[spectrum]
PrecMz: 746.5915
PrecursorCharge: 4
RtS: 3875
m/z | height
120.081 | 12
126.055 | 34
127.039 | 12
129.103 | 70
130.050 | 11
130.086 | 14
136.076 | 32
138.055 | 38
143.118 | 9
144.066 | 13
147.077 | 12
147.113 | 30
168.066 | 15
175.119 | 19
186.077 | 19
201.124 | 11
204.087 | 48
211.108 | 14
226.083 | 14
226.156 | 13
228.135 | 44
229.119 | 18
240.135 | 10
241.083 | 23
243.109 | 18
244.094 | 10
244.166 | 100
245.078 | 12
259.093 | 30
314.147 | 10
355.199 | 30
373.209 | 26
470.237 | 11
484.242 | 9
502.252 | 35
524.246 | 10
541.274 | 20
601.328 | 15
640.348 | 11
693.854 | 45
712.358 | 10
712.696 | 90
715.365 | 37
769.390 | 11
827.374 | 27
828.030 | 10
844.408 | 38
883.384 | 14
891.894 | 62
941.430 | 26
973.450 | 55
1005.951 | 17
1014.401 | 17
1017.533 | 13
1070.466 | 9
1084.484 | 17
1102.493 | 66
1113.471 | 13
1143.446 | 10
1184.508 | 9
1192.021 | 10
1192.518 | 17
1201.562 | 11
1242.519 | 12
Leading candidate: VQNQAVEKPAENDDDEVEEENVEEPK (0.99)
Mods: none
Chemical formula: C122H191N33O54
Calculated mass: 2982.3214 Da
Precursor mass error: +5.2 ppm
Matched intensity: 66%
Bonds covered: 16 of 25
Protein match: DNA-(apurinic or apyrimidinic site) endonuclease (101739740, A0A8R1WKP2)
Position in protein: 206-231
Protein's organism: Bombyx mori
Observed mass: 2982.337 Da
Annotation: y1 147.11; y2 244.17; y3 373.21; y4 502.25; y6 715.37; y7 844.41; y8 973.45; y9 1102.49; y10 1201.56; b2 228.14; b4 470.24; b5 541.27; b6 640.35; b7 769.39; b15++ 827.37; b16++ 891.89; b17++ 941.43; b18++ 1005.95; b19++ 1070.47; b21++ 1192.02; y1-H2O 129.10; y1-NH3 130.09; y2-H2O 226.16; y3-H2O 355.20; y4-H2O 484.24; y9-H2O 1084.48; b2-NH3 211.11; b5-NH3 524.25; b16-NH3++ 883.38; internal-VE-CO 201.12; internal-EN-H2O 226.08; internal-VE 229.12; internal-EE-H2O 241.08; internal-QN 243.11; internal-EN 244.09; internal-DE 245.08; internal-EE 259.09; internal-NQA 314.15; b21++ isotope 1192.52

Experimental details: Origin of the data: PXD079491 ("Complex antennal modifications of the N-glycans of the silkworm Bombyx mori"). The analysed material came from Bombyx mori. Recorded for this sample: extract: HILIC glycopeptide enrichment, trypsin in-solution digest. Proteins were proteolysed with trypsin. The mass spectrometer used was Q Exactive HF, with HCD as the fragmentation method.